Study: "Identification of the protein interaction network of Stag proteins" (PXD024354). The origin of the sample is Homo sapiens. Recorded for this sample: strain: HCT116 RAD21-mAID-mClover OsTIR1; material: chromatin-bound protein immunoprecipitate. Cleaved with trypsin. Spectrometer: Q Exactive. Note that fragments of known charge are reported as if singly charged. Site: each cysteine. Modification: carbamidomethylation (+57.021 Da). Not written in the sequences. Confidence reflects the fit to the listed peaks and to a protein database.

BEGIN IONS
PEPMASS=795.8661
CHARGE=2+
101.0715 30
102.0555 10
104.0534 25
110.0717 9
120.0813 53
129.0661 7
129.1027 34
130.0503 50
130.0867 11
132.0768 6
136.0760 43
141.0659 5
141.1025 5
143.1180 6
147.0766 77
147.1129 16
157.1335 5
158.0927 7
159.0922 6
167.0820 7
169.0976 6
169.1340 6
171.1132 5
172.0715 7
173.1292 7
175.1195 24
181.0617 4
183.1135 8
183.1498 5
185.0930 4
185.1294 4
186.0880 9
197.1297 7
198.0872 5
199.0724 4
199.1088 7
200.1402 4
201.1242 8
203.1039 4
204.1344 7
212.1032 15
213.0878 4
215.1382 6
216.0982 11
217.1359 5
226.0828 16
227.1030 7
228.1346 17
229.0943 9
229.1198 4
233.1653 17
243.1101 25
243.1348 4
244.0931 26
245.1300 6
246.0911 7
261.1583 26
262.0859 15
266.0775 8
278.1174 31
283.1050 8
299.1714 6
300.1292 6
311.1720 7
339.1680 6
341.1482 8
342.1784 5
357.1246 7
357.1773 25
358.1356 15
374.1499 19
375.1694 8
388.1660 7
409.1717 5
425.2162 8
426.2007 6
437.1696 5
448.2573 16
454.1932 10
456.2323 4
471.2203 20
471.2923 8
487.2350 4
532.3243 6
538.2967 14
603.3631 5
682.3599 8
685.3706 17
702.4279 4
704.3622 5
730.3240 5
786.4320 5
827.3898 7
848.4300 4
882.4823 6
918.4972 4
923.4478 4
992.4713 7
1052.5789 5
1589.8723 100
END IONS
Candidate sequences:
#1 INNEIDQLMNQMQ (99%)
PTMs: none
Chemical formula: C64H107N19O24S2
Calculated mass: 1589.7178 Da
Precursor mass error: -0.1 ppm
Intensity explained: 30%
Backbone bonds with an ion: 6 of 12
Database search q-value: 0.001
Specificity: one end was not made by the enzyme
Residues the ladder does not order: I1-N2, I5-Q7, L8-Q11
Ions assigned:
- y1, 147.0766
- y1-17, 130.0503
- y2, 278.1174
- Imm-Q, 101.0715
- Imm-M, 104.0534
- NEI internal, 357.1773
- b4, 471.2203
- MNQ internal, 374.1499
- b2, 228.1346
- NNE internal, 358.1356
- b4-17, 454.1932
- Imm-E, 102.0555
- y3-18, 388.1660
- b7, 827.3898
- y1-18, 129.0661
- NEI-18 internal, 339.1680
- b3, 342.1784
- a2, 200.1402
- QLMN internal, 487.2350
- b8-17, 923.4478